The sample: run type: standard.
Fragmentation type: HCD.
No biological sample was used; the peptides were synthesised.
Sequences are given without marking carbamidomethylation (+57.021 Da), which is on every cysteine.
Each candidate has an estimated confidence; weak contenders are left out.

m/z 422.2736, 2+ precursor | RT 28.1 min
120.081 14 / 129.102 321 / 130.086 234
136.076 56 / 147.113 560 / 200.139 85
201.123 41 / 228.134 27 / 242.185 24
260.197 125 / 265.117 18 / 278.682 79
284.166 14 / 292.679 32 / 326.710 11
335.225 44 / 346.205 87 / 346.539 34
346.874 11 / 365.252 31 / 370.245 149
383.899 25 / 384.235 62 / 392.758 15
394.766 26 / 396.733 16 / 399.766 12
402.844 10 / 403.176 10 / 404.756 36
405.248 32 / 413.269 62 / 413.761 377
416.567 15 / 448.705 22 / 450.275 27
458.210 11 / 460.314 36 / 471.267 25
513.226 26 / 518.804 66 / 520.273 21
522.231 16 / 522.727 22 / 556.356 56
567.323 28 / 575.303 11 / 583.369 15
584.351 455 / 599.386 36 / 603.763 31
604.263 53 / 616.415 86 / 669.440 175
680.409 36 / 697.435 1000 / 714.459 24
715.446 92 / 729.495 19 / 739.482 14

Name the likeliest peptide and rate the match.
1. NLRSLLK (confidence 99%)

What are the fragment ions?
y1-H2O: 129.102
y1-NH3: 130.086
y1: 147.113
a2: 200.139
int(SL): 201.123
b2: 228.134
y2-H2O: 242.185
y2: 260.197
b5-NH3 2+: 284.166
b5 2+: 292.679
y6 2+: 365.252
b3: 384.235
precursor-H2O 2+: 413.269
precursor-NH3 2+: 413.761
y4: 460.314
b4: 471.267
a5: 556.356
b5-NH3: 567.323
b5: 584.351
y5-NH3: 599.386
y5: 616.415
a6: 669.440
b6-NH3: 680.409
b6: 697.435
y6: 729.495